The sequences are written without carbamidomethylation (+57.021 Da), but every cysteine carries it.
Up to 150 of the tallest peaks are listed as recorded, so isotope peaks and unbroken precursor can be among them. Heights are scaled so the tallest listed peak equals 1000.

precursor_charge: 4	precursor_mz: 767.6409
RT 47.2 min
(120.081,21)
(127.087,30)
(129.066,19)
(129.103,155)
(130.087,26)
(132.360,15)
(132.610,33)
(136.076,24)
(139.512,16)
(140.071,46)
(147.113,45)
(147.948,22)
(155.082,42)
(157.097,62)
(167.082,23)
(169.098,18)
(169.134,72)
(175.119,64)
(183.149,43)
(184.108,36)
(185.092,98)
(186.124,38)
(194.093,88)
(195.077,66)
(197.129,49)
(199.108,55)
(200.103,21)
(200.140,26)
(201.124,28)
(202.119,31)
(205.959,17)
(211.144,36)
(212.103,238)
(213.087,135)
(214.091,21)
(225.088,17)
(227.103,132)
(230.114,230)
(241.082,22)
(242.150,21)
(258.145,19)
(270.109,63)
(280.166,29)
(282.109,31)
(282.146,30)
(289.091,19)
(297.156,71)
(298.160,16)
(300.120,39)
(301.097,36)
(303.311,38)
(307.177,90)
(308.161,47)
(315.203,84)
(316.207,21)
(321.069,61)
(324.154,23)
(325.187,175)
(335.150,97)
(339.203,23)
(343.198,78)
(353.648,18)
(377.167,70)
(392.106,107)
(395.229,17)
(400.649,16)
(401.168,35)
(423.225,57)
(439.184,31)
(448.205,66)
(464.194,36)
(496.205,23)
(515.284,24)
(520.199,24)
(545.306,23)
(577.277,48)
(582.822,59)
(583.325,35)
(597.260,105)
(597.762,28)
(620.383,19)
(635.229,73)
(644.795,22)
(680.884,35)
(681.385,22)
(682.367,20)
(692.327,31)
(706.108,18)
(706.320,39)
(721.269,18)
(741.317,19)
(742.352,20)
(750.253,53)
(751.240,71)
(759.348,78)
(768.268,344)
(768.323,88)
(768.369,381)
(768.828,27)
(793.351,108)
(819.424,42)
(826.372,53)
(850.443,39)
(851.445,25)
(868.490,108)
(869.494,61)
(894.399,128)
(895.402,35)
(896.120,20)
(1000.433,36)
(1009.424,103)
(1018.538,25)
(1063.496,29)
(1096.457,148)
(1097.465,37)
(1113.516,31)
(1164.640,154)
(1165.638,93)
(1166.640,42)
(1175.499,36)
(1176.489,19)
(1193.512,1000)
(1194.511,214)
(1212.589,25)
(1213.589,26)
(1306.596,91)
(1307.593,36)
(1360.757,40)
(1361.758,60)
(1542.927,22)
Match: AGKEQGGNEELVGPDPEPVPAQPQKAEPAK [90%]
Molecular formula: C132H211N37O47
Theoretical neutral mass: 3066.5258 Da
Mass error: +2.8 ppm
Backbone bonds with an ion: 11 of 29
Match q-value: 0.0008
Precursor neutral mass: 3066.534 Da
Order not fixed by the main ion series: A1-G2, K3-N8, G13-E17, P18-V19, P20-Q22, P23-K25, A26-E27, P28-A29
Peak identities:
* 147.113 = y(1)
* 315.203 = y(3)
* 515.284 = y(5)
* 258.145 = y(5)^2+
* 868.490 = y(8)
* 1164.640 = y(11)
* 582.822 = y(11)^2+
* 1360.757 = y(13)
* 680.884 = y(13)^2+
* 129.066 = b(2)
* 742.352 = b(8)
* 1000.433 = b(10)
* 1113.516 = b(11)
* 1212.589 = b(12)
* 129.103 = y(1)-H2O
* 130.087 = y(1)-NH3
* 200.140 = y(2)-H2O
* 201.124 = y(2)-NH3
* 120.081 = b(3)-H2O^2+
* 185.092 = b(4)-NH3^2+
* 316.207 = y(3) isotope
* 583.325 = y(11)^2+ isotope
* 681.385 = y(13)^2+ isotope
* 869.494 = y(8) isotope
* 1165.638 = y(11) isotope
* 1166.640 = y(11) 2nd isotope
* 1213.589 = b(12) isotope
* 1361.758 = y(13) isotope
Likely also present: QTLPSDTSELECR, charge 2, m/z 768.36; its peaks: y(1) 175.119, b(2) 230.114, y(2) 335.150, b(3) 343.198, y(3) 464.194, y(4) 577.277, y(5) 706.320, y(6) 793.351, y(7) 894.399, y(8) 1009.424, y(9) 1096.457, y(10) 1193.512, y(11) 1306.596

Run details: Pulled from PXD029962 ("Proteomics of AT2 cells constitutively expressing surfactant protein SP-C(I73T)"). Material from Mus musculus was analysed. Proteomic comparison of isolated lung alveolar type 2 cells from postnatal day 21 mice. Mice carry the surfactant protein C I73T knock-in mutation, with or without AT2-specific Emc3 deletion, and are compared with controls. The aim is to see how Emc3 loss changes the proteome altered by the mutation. The sample: strain: C57BL/6J; material: isolated lung alveolar type 2 cells; genotype: Sftpc I73T knock-in with Emc3 deletion in AT2 cells (I73T/CreERT;Emc3 flox/flox). Digest: trypsin. Mass spectrometer Q Exactive HF, fragmentation HCD.